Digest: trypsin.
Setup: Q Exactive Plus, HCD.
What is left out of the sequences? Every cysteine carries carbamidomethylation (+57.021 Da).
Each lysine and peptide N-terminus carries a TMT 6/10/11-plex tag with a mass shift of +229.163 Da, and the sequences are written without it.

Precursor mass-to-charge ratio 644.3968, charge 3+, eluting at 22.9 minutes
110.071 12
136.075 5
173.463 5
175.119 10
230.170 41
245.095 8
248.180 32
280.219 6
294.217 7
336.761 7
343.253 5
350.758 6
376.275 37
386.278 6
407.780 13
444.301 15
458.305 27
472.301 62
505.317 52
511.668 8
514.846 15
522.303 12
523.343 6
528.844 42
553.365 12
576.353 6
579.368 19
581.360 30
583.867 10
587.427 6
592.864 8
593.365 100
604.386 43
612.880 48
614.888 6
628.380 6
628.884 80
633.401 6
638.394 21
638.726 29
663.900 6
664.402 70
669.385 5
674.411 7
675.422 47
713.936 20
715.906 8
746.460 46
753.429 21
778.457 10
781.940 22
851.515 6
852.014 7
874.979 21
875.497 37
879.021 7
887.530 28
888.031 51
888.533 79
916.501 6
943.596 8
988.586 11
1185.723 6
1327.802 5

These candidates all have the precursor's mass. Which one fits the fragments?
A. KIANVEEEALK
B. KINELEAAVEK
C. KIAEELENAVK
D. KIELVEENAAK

B

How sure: almost certain
Interpreted peaks:
whole tag: 230.170
b1²⁺: 294.217
b2²⁺: 350.758
y1: 376.275
b3²⁺: 407.780
b4²⁺: 472.301
y2: 505.317
b5²⁺: 528.844
b1: 587.427
b6²⁺: 593.365
y3: 604.386
b7²⁺: 628.884
parent-H2O³⁺: 638.394
parent-NH3³⁺: 638.726
b8²⁺: 664.402
y4: 675.422
b9²⁺: 713.936
y5: 746.460
b10²⁺: 778.457
y6: 875.497
b4: 943.596
y7: 988.586
b6: 1185.723
b8: 1327.802